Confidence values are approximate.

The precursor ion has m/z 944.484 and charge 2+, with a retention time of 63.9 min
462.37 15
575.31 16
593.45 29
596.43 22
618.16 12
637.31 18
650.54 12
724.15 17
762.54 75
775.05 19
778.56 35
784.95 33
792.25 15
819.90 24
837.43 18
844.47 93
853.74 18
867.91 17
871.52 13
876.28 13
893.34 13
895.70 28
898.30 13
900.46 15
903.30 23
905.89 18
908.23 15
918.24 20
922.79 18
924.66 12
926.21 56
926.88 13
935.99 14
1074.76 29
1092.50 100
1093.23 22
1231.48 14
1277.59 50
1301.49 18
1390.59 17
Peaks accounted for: 637.31: y(5), 724.15: y(6), 837.43: y(7), 1092.50: y(10), 1277.59: y(12), 1390.59: y(13), 844.47: y(16) 2+, 871.52: b(17) 2+, 593.45: b(6)-H2O, 778.56: b(8)-H2O
Likeliest peptide: SLPVTLGQPASISC(+57.02)RSSQ
Certainty: very high, 99%
Explained intensity: 38% | Specificity: one end was not made by the enzyme | Residues whose order the peaks leave open: S1-L2, P3-T5, G7-Q8, P9-S11, C14-S17

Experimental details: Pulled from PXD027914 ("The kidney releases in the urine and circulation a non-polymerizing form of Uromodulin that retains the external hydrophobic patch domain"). This sample is of Homo sapiens origin. Conditions of this sample: method: Orbitrap Fusion Lumos, chymotrypsin digest, CID. The protease here was chymotrypsin. These are CID spectra. Fragments were measured at unit resolution, so match them within 0.5 m/z.